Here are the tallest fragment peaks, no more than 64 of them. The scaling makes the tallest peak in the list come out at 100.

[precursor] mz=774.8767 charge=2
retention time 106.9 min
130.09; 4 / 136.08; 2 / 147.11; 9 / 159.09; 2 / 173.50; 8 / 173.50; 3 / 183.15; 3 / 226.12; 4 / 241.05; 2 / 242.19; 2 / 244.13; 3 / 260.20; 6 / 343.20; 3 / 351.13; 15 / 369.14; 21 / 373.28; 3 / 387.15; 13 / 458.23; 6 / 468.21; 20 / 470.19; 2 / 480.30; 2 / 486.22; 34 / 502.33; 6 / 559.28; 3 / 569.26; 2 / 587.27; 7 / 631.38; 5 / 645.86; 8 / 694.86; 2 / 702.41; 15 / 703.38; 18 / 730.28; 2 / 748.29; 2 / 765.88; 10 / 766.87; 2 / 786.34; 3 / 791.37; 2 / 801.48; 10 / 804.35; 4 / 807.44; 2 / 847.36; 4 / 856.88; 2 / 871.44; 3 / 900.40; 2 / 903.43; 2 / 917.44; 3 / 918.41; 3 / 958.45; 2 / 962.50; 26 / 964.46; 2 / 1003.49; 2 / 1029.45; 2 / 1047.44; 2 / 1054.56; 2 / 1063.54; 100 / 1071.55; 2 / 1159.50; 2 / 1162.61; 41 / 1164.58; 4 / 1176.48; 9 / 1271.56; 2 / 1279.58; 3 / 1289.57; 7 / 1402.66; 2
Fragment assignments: y(1) +K = 147.11; y(2) +L = 260.20; y(3) +L = 373.28; y(4) +E = 502.33; y(5) +E = 631.38; y(6) +A = 702.41; y(7) +V = 801.48; y(8) +C[Carboxymethyl] = 962.50; y(9) +T = 1063.54; y(10) +V = 1162.61; y(11)^2 +K = 645.86; y(12)^2 +D = 703.38; b(3) +[Formyl]-DDK = 387.15; b(4) +V = 486.22; b(5) +T = 587.27; b(6) +C[Carboxymethyl] = 748.29; b(7) +V = 847.36; b(8) +A = 918.41; b(9) +E = 1047.44; b(10) +E = 1176.48; b(11) +L = 1289.57; b(12) +L = 1402.66; y(1)-NH3 = 130.09; y(2)-H2O = 242.19; y(12)-NH3^2 = 694.86; b(2)-H2O = 241.05; b(3)-H2O = 369.14; b(4)-H2O = 468.21; b(5)-H2O = 569.26; b(6)-H2O = 730.28; b(11)-H2O = 1271.56; a(4) = 458.23; a(5) = 559.28; precursor-H2O^2 = 765.88; internal DK = 244.13; internal DKV = 343.20
Peptide candidates:
  [Formyl]-DDKVTC[Carboxymethyl]VAEELLK [0.85]
Formula: C65H109N15O26S
Calculated mass: 1547.7389 Da
Precursor error: -0.0 ppm
Matched intensity: 83%
Bond coverage: 12 of 12
Observed mass: 1547.739 Da
Order not fixed by the main ion series: none

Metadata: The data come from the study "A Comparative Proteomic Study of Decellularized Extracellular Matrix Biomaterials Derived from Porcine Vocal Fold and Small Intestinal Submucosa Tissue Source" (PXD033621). This one is from Sus scrofa. Conditions of this sample: material: vocal fold; treatment: native (not decellularized). The proteins had been digested by trypsin. MS used: Orbitrap Fusion.